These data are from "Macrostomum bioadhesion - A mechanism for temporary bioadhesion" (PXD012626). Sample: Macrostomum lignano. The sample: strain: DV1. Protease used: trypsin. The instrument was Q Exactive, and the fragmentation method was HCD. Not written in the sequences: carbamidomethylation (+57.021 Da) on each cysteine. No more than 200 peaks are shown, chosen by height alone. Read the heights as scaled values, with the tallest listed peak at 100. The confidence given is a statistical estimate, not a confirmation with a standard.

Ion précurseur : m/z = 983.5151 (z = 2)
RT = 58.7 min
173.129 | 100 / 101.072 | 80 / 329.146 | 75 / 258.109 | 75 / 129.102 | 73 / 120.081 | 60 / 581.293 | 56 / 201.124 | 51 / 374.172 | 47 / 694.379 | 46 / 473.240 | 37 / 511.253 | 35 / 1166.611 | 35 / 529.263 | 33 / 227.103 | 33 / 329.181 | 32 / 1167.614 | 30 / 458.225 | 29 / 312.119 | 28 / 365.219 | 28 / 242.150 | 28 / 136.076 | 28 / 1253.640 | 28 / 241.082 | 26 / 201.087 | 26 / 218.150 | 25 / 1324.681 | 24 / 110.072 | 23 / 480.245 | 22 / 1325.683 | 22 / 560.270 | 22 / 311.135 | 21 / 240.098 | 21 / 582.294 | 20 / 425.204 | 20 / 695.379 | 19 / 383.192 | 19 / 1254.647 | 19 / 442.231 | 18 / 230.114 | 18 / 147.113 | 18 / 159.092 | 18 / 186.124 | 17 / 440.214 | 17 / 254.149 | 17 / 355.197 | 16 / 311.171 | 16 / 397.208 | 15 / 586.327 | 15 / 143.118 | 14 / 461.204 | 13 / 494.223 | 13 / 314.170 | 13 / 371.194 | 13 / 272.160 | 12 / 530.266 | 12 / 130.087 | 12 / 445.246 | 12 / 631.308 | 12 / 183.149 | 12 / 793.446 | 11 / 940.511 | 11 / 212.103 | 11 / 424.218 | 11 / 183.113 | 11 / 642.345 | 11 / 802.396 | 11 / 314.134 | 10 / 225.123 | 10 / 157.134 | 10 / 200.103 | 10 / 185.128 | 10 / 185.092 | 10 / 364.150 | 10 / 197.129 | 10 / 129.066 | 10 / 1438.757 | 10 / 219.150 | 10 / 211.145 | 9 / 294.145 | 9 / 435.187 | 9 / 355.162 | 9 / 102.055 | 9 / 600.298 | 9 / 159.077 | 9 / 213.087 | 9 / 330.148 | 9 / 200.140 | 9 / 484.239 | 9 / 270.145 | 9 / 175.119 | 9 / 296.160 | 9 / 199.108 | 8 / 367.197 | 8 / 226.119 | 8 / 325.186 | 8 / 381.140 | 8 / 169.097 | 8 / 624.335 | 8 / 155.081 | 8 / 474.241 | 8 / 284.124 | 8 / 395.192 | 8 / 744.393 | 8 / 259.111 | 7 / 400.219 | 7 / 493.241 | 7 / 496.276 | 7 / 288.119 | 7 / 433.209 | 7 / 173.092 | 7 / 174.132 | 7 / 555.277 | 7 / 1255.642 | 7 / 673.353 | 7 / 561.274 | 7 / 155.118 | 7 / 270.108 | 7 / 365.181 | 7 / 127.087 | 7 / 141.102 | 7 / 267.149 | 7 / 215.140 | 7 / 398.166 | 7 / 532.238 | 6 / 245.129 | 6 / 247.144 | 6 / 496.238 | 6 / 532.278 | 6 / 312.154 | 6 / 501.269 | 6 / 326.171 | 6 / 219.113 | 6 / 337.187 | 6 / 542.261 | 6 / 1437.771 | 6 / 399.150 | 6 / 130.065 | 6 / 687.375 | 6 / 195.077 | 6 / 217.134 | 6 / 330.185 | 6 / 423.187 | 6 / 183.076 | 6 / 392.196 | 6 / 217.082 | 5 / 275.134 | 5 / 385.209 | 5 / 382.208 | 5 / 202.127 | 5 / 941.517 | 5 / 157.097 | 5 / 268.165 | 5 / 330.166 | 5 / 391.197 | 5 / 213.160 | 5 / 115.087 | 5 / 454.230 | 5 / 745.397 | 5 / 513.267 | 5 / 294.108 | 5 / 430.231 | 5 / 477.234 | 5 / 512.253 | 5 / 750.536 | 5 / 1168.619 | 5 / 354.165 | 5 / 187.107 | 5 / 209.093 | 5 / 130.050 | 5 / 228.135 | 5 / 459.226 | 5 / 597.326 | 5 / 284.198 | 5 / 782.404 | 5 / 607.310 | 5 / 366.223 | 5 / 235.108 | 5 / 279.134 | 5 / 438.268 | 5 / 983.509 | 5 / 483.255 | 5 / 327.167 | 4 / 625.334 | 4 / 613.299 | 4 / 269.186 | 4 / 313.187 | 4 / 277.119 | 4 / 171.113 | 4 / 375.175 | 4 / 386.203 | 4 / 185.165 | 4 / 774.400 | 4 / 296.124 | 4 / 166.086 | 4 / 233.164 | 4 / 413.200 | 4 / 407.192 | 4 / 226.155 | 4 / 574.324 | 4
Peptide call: SLQEALASPEFVITDFAK
Confidence in the match: 99%
Modified residues: none | Chemical formula: C90H140N20O29 | Monoisotopic mass: 1965.0095 Da | Explained intensity: 55% | Cleavages seen: 15 of 17 | Precursor neutral mass: 1965.016 Da | Residues whose order the peaks leave open: S1-L2, P9-E10
Peaks accounted for: 147.113 y1, 218.150 y2, 365.219 y3, 480.245 y4, 581.293 y5, 694.379 y6, 793.446 y7, 940.511 y8, 1166.611 y10, 1253.640 y11, 1324.681 y12, 1437.771 y13, 201.124 b2, 329.181 b3, 458.225 b4, 529.263 b5, 642.345 b6, 129.102 y1-18, 130.087 y1-17, 200.140 y2-18, 183.113 b2-18, 311.171 b3-18, 312.154 b3-17, 440.214 b4-18, 511.253 b5-18, 624.335 b6-18, 782.404 b8-18, 173.129 a2, 430.231 a4, 501.269 a5, 983.509 p^2, 254.149 int. LAS-18, 272.160 int. LAS, 296.124 int. SPE-18, 296.160 int. EAL-18, 311.135 int. QEA-18, 314.134 int. SPE, 314.170 int. EAL, 329.146 int. QEA, 330.166 int. ITD, 364.150 int. TDF, 371.194 int. LQE, 374.172 int. PEF, 385.209 int. EALA, 435.187 int. TDFA, 442.231 int. LQEA, 461.204 int. SPEF, 473.240 int. PEFV, 477.234 int. ITDF, 586.327 int. PEFVI, 687.375 int. PEFVIT, 101.072 Q immonium, 102.055 E immonium, 120.081 F immonium, 174.132 a2 13C, 202.127 b2 13C, 330.148 int. QEA 13C, 330.185 b3 13C, 366.223 y3 13C, 375.175 int. PEF 13C, 459.226 b4 13C, 474.241 int. PEFV 13C, 512.253 b5-18 13C, 530.266 b5 13C, 582.294 y5 13C, 625.334 b6-18 13C, 695.379 y6 13C, 941.517 y8 13C, 1167.614 y10 13C, 1168.619 y10 13C2, 1254.647 y11 13C, 1255.642 y11 13C2, 1325.683 y12 13C